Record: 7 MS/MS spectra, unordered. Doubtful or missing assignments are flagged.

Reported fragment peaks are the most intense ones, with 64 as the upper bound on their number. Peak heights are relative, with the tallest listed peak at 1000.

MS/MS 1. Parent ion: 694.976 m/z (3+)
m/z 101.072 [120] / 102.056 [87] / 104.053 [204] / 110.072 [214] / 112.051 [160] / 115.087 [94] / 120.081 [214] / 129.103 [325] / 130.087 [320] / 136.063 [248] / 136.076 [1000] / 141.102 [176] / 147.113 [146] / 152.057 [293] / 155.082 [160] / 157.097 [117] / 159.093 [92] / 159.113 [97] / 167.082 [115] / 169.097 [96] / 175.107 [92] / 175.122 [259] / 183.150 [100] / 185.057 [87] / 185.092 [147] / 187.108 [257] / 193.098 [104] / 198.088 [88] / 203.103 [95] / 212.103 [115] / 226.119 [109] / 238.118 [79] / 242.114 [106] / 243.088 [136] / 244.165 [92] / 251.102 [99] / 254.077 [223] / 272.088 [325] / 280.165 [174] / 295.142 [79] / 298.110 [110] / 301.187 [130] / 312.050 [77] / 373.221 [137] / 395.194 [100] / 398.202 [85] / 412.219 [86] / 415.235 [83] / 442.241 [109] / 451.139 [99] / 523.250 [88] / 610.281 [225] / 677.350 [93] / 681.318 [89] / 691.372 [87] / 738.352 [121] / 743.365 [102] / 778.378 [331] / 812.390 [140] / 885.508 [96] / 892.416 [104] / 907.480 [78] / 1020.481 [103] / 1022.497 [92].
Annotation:
  175.12 y1 +R
  523.25 y5
  610.28 y6 +S
  681.32 y7 +A
  778.38 y8 +P
  892.42 y9 +N
  1020.48 y10 +Q
  743.37 y14-H3PO4++
  185.06 b2-H2O
  272.09 b3-H2O
  101.07 Q immonium
  159.09 W immonium
Leading candidate: DSSIPWS(ph)PIQNPASSSSSR (confidence 0.80); alternatively DSS(ph)IPWSPIQNPASSSSSR (confidence 0.05); alternatively DS(ph)SIPWSPIQNPASSSSSR (confidence 0.05)
Precursor neutral mass: 2081.906 Da

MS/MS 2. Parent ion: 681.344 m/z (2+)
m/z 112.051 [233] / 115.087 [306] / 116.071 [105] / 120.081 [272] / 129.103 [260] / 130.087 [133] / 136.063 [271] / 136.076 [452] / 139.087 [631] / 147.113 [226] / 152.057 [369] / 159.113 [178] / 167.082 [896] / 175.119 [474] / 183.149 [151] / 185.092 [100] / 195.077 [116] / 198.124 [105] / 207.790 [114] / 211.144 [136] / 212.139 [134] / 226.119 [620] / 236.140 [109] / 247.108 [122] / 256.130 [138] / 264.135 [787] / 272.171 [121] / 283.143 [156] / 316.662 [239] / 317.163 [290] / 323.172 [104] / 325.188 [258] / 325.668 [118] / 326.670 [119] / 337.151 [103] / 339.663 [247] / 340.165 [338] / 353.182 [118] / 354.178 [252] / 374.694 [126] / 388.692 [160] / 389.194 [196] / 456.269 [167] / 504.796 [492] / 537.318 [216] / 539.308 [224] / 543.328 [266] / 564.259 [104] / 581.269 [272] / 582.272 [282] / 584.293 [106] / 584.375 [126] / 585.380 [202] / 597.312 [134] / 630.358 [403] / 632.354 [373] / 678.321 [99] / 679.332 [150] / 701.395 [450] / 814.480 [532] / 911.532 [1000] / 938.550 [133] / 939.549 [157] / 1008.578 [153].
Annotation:
  175.12 y1 +R
  543.33 y5
  630.36 y6 +S
  701.40 y7 +A
  814.48 y8 +L
  911.53 y9 +P
  456.27 y9++
  1008.58 y10 +P
  504.80 y10++
  539.31 y11-H3PO4++
  256.13 b3-H3PO4
  353.18 b4-H3PO4
  159.11 a2
  632.35 precursor-H3PO4++
Leading candidate: SVS(ph)PPLASPTGIR (confidence 0.90); alternatively S(ph)VSPPLASPTGIR (confidence 0.10)
Chemical formula: C56H97N16O21P
Explained intensity: 30%
Bond coverage: 7 of 12
Precursor neutral mass: 1360.673 Da

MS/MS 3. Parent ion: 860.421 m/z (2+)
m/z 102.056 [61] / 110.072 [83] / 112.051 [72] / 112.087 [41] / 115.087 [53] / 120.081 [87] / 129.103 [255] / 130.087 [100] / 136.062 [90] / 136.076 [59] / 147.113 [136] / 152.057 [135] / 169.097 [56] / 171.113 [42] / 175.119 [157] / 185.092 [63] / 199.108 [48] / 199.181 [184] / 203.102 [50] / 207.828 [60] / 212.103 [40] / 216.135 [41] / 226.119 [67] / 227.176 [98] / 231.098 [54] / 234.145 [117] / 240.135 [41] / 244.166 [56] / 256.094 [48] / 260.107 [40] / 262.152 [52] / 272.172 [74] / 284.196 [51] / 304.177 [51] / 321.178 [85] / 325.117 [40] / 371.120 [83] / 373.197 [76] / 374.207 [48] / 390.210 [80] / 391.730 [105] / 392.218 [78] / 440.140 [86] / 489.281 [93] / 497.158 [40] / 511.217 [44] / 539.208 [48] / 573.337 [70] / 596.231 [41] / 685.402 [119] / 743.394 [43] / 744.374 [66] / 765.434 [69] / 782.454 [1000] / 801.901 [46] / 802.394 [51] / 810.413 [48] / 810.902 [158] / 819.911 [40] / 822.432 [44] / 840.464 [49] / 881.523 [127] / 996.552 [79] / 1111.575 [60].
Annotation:
  175.12 y1 +R
  262.15 y2 +S
  390.21 y3 +Q
  489.28 y4 +V
  685.40 y6 +PV
  782.45 y7 +P
  881.52 y8 +V
  996.55 y9 +D
  1111.58 y10 +D
  227.18 b2 +LL
  284.20 b3 +G
  765.43 y7-NH3
  199.18 a2
  112.09 R-NH3 immonium
Leading candidate: LLGSS(ph)ADDVPPVVQSR (confidence 0.50); alternatively LLGS(ph)SADDVPPVVQSR (confidence 0.50)
Precursor neutral mass: 1718.827 Da

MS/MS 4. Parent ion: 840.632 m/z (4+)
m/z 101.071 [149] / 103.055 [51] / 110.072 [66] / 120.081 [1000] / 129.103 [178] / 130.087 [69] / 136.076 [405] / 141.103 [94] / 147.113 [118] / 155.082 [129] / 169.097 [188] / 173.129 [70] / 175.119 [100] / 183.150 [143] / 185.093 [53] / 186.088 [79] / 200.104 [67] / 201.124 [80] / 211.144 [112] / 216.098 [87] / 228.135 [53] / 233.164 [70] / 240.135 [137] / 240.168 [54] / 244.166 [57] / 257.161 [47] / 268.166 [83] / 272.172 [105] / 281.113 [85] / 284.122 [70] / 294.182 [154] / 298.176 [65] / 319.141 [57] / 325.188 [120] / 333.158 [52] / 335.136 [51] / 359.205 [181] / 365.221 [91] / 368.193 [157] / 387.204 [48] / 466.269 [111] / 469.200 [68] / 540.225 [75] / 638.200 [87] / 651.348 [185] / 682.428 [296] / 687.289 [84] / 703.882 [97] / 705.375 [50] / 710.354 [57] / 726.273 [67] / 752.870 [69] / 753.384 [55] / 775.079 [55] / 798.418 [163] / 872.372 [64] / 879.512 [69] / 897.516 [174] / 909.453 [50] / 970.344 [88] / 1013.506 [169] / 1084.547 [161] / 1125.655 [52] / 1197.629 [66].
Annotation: none
Leading candidate: no reliable match
Precursor neutral mass: 3358.499 Da

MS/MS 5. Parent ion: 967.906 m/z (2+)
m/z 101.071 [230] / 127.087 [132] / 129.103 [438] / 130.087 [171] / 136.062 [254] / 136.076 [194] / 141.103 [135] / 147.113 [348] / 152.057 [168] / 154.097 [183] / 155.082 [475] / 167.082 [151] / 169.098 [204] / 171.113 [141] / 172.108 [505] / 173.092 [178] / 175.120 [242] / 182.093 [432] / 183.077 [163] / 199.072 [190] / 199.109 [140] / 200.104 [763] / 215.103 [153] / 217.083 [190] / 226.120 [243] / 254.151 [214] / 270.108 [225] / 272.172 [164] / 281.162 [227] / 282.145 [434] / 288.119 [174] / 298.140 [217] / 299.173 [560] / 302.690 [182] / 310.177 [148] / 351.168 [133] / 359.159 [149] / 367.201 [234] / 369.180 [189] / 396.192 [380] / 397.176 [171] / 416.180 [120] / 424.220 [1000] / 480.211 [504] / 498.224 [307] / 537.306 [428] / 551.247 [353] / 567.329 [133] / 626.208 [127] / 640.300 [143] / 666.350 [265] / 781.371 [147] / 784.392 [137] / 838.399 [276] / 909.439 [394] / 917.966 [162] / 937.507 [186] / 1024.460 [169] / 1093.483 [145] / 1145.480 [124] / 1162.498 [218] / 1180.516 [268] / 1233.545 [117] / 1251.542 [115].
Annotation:
  147.11 y1 +K
  310.18 y2 +Y
  367.20 y3 +G
  424.22 y4 +G
  537.31 y5 +I
  666.35 y6 +E
  781.37 y7 +D
  838.40 y8 +G
  909.44 y9 +A
  1024.46 y10 +D
  200.10 b2 +QA
  299.17 b3 +V
  129.10 y1-H2O
  130.09 y1-NH3
  1093.48 y11-H2O
  1180.52 y12-H3PO4
  1251.54 y13-H3PO4
  182.09 b2-H2O
  183.08 b2-NH3
  281.16 b3-H2O
  282.15 b3-NH3
  396.19 b4-H2O
  397.18 b4-NH3
  498.22 b5-NH3
  640.30 b7-NH3
  101.07 a1
  172.11 a2
  155.08 TA-H2O internal
  171.11 AV internal
  173.09 TA internal
  199.07 DT-H2O internal
  215.10 VD internal
  217.08 DT internal
  270.11 DTA-H2O internal
  288.12 DTA internal
  359.16 DTAA internal
  136.08 Y immonium
Leading candidate: QAVDTAAS(ph)SDAGDEIGGYK (confidence 0.50); alternatively QAVDTAASS(ph)DAGDEIGGYK (confidence 0.50)
Precursor neutral mass: 1933.797 Da

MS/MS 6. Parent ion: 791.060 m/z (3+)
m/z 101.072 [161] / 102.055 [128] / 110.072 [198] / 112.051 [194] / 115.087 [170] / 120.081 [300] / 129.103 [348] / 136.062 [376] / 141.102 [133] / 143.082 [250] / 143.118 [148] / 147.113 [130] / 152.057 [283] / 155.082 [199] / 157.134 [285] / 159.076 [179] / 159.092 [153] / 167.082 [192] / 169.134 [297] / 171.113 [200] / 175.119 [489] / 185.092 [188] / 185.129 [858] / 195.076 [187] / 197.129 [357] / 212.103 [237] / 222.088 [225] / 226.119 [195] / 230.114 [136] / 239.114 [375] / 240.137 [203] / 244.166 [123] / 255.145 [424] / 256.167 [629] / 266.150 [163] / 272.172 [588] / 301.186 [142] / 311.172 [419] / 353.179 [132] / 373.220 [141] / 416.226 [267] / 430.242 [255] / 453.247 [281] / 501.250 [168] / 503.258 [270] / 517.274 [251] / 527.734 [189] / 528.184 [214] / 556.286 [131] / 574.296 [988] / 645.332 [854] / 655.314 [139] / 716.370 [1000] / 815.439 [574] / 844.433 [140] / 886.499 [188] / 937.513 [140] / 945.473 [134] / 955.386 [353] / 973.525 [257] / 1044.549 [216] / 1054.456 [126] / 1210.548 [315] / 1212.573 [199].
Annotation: none
Leading candidate: unassigned
Precursor neutral mass: 2370.158 Da

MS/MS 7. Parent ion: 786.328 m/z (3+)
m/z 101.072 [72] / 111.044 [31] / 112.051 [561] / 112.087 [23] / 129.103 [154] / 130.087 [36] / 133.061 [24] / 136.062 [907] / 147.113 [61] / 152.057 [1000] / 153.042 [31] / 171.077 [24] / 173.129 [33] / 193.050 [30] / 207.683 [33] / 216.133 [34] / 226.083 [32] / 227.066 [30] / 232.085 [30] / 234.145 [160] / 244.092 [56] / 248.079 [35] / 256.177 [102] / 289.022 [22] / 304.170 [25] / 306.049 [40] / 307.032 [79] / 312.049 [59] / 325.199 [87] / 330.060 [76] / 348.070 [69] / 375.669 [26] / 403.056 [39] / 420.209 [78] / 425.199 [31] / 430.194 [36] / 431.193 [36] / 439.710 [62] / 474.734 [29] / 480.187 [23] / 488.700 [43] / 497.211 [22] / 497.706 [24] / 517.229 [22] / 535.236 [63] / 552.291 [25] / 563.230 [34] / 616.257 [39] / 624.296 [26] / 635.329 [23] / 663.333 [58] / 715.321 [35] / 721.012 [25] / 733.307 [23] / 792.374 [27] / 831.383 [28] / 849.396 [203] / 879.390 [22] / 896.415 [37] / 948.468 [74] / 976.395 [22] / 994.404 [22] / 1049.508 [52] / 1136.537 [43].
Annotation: none
Leading candidate: no confident match
Precursor neutral mass: 2355.962 Da

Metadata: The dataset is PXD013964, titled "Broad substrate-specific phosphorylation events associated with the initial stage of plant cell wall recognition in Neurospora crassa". This sample is of Neurospora crassa origin. Instrument for these spectra: Q Exactive.